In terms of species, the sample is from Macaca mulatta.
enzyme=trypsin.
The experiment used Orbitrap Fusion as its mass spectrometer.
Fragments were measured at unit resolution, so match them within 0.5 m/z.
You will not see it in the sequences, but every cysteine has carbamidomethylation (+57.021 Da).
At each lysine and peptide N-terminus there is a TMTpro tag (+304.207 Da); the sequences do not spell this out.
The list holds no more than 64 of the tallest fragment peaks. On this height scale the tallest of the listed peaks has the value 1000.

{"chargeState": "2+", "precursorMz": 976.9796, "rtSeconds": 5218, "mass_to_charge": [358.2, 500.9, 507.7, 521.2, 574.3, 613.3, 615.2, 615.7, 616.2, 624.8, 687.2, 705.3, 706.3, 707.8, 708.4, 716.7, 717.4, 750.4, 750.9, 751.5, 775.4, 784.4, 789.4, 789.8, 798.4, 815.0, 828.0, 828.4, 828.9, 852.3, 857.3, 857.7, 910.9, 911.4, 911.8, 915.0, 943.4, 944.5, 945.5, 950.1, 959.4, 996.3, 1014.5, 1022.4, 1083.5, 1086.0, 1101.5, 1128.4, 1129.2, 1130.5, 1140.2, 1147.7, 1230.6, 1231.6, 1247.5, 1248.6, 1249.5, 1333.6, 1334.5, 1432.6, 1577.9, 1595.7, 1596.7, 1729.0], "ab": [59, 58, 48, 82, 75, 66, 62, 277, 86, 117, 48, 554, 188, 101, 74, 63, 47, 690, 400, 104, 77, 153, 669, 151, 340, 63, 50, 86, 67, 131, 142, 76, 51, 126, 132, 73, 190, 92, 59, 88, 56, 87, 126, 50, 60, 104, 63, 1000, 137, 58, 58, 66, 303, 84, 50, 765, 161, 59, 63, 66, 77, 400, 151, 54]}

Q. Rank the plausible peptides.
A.
#1 GNHCGIASFPSYPEI - 99%

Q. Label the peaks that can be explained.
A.
358.2,y3
507.7,b7(2+)
521.2,y4
613.3,b3
624.8,b9(2+)
687.2,y6-H2O
705.3,y6
706.3,y6 isotope
707.8,b11-H2O(2+)
789.4,b12-H2O(2+)
798.4,b12(2+)
852.3,y7
911.4,b14(2+)
943.4,b6
944.5,b6 isotope
1014.5,b7
1083.5,b8-H2O
1101.5,b8
1230.6,b9-H2O
1231.6,b9-H2O isotope
1248.6,b9
1249.5,b9 isotope
1432.6,b11
1577.9,b12-H2O
1595.7,b12
1596.7,b12 isotope

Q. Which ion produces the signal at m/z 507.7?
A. At m/z 507.7: b7(2+), corresponding to the first 7 residues (GNHCGIA), charge 2+.

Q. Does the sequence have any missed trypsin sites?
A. None were missed.

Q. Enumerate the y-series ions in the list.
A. y3, y4, y6 and y7.

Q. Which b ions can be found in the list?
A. b3, b6, b7, b8, b9, b11, b12 and b14.